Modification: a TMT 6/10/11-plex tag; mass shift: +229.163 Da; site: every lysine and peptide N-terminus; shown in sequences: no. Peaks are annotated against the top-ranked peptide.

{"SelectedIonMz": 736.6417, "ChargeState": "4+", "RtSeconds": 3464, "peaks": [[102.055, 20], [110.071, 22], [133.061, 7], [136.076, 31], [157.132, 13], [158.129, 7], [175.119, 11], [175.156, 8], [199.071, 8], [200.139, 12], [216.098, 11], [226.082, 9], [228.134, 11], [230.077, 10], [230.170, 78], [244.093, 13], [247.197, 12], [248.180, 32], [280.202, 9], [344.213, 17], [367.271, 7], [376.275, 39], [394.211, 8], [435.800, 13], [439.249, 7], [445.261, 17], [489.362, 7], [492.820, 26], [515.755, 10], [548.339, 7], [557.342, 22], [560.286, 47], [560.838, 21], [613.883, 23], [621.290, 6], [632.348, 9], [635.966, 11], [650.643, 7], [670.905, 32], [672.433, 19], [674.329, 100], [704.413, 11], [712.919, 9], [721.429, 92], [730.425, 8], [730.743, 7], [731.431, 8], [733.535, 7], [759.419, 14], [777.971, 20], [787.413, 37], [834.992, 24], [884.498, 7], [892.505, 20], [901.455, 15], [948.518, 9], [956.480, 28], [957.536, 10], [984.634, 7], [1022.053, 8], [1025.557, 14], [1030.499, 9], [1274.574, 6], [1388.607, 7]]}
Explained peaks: 376.28 -> y1, 733.54 -> y2, 367.27 -> y2++, 435.80 -> y3++, 984.63 -> y4, 492.82 -> y4++, 557.34 -> y5++, 613.88 -> y6++, 670.91 -> y7++, 721.43 -> y8++, 777.97 -> y9++, 834.99 -> y10++, 892.51 -> y11++, 344.21 -> b1, 445.26 -> b2, 560.29 -> b3, 674.33 -> b4, 787.41 -> b5, 901.46 -> b6, 1030.50 -> b7, 1274.57 -> b9, 1388.61 -> b10, 548.34 -> y5-H2O++, 712.92 -> y8-NH3++, 948.52 -> y12-NH3++, 759.42 -> a5, 200.14 -> NI-CO internal, 216.10 -> TN internal, 226.08 -> NE-H2O internal, 228.13 -> NI internal, 230.08 -> N[Deamidated]N internal, 244.09 -> NE internal, 102.06 -> immonium E, 110.07 -> immonium H, 230.17 -> intact tag
Proposed sequence: NTN[Deamidated]NINEEDNITNLENHKK at M+1 (confidence 90%)
PTMs: deamidation on N3
Chemical formula: C115[13C]12H207N32[15N]3O44
Theoretical neutral mass: 2941.5350 Da
Explained intensity: 70%
Cleavages seen: 18 of 18
Protein's organism: Plasmodium falciparum
Precursor neutral mass: 2942.538 Da (M+1 peak)

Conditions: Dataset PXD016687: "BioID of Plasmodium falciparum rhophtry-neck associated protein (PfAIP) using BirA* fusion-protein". In terms of species, the sample is from Plasmodium falciparum. Sample details: material: schizont-infected erythrocytes; genotype: PfAIP-2xFKBP-GFP with mCherry-FRB-BirA* ligase; extract: streptavidin enrichment of biotinylated proteins; method: TMT labelling, nanoLC-MS/MS Q Exactive Plus, positive DDA; mixed samples: rapalog-treated and untreated. For digestion, trypsin was used.